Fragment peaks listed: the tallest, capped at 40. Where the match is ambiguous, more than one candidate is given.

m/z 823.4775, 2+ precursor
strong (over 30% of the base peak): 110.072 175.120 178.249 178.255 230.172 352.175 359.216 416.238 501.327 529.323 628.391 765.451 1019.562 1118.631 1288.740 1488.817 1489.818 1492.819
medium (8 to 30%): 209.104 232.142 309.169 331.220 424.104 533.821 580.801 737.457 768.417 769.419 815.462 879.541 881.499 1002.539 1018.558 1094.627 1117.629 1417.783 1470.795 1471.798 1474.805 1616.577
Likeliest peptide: [TMT6plex]-EGLVHISQLAHGR (confidence 99%)
PTMs: a TMT 6/10/11-plex tag on the N-terminus | Formula: C69[13C]4H121N22[15N]O20 | Calculated monoisotopic mass: 1644.9263 Da | Precursor error: +8.6 ppm | Cleavages seen: 8 of 12 | Protein match: Polyribonucleotide nucleotidyltransferase (pnp, B8FR00) | Protein's organism: Desulfitobacterium hafniense | Residues the ladder does not order: S7-H11
Assigned peaks: 175.120 [y1 +R]; 232.142 [y2 +G]; 768.417 [y7]; 881.499 [y8 +I]; 1018.558 [y9 +H]; 1117.629 [y10 +V]; 359.216 [b1 +[TMT6plex]-E]; 416.238 [b2 +G]; 529.323 [b3 +L]; 628.391 [b4 +V]; 765.451 [b5 +H]; 352.175 [y3-NH3]; 331.220 [a1]; 501.327 [a3]; 737.457 [a5]; 209.104 [internal AH]; 110.072 [immonium H]; 230.172 [cleaved tag]; 1118.631 [y10+i]

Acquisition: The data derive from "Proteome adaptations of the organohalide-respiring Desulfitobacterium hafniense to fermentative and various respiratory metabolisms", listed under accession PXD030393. The origin of the sample is Desulfitobacterium hafniense DCB-2. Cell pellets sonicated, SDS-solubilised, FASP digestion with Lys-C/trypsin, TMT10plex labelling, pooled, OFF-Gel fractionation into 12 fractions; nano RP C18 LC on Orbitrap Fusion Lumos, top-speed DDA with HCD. Sample details: strain: DCB-2; material: cells; extract: OFF-Gel peptide fraction; fraction: 10. Proteins were digested with trypsin. Fragment spectra were generated by HCD and measured on Orbitrap Fusion Lumos.